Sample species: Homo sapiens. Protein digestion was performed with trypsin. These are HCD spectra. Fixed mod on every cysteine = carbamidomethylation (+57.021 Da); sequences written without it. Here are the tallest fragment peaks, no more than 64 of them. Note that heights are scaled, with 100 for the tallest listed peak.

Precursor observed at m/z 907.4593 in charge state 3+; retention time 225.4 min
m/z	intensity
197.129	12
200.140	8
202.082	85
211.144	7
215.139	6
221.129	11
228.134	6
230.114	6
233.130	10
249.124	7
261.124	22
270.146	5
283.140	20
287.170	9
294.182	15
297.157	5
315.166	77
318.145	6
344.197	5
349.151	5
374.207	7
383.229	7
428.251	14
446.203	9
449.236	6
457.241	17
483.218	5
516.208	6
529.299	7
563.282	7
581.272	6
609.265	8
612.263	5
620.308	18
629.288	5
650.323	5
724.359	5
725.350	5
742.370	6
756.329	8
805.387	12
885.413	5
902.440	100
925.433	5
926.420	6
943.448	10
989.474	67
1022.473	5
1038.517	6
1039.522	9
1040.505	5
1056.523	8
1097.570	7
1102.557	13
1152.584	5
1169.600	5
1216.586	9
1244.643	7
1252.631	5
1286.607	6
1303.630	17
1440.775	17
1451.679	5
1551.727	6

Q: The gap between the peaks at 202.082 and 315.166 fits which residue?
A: The residue mass of leucine or isoleucine (L/I) is 113.084, which matches the gap of 113.084.

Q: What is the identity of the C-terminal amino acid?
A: Lysine, symbol K.

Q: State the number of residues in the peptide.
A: Residues: 24.

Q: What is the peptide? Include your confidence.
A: SNLLTQDNGILTFSNLSPGQYYFK
How sure: confident

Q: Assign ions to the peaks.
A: {"int. LT-H2O": 197.129, "int. NL-CO": 200.140, "b2": 202.082, "int. LT": 215.139, "int. TF-CO": 221.129, "int. NL": 228.134, "int. TQ": 230.114, "int. TF": 249.124, "int. PGQ": 283.140, "a3": 287.170, "y2": 294.182, "b3-H2O": 297.157, "b3": 315.166, "int. FSN": 349.151, "b4": 428.251, "int. PGQY": 446.203, "int. LTFS": 449.236, "y3": 457.241, "b5": 529.299, "int. PGQYY": 609.265, "y4": 620.308, "y6": 805.387, "y7-NH3": 885.413, "y7": 902.440, "b9-H2O": 925.433, "b9-NH3": 926.420, "b9": 943.448, "y8": 989.474, "b10-H2O": 1038.517, "b10": 1056.523, "y9": 1102.557, "b11-NH3": 1152.584, "y11-NH3": 1286.607, "y11": 1303.630}

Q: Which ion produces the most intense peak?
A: m/z: 902.440 | Ion: y7 | Description: the last 7 residues (PGQYYFK), charge 1+